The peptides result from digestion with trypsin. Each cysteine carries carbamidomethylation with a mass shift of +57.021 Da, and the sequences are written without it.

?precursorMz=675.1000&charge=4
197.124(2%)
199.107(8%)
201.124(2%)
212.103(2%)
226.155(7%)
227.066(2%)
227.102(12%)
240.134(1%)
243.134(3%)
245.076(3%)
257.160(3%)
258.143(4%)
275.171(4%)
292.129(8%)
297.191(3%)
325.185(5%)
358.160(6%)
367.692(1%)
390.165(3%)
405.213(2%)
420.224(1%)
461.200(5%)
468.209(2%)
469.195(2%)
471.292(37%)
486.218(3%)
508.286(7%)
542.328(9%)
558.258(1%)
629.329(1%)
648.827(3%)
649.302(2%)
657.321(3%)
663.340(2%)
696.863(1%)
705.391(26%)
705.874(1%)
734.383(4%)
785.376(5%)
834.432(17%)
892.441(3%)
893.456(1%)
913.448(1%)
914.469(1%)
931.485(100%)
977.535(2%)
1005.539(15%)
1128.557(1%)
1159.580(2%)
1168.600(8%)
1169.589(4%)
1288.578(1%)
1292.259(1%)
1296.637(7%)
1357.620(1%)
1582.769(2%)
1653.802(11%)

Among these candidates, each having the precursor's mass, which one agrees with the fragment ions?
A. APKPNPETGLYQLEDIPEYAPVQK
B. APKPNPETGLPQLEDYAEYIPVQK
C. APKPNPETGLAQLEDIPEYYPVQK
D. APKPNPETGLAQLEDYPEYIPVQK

A fits best. For the b and y ions, the match counts are 17 for A, 8 for B, 8 for C and 8 for D.

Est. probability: 0.99
Assigned peaks: int PE-CO 199.107; int PN 212.103; int PK 226.155; int ED-H2O 227.066; int PE 227.102; int LE 243.134; int ED 245.076; y2-H2O 257.160; y2-NH3 258.143; y2 275.171; int YQ 292.129; b3 297.191; int PVQ 325.185; int LED 358.160; b7++ 367.692; int PEY 390.165; int LYQ 405.213; int PEYA 461.200; y4 471.292; int QLED 486.218; b5 508.286; y5 542.328; b12++ 648.827; int PEYAPV 657.321; int PKPNPE 663.340; b13-NH3++ 696.863; y6 705.391; b7 734.383; y7 834.432; b9 892.441; y8-NH3 914.469; y8 931.485; a10 977.535; b10 1005.539; y10 1159.580; b11 1168.600; b12 1296.637; b15 1653.802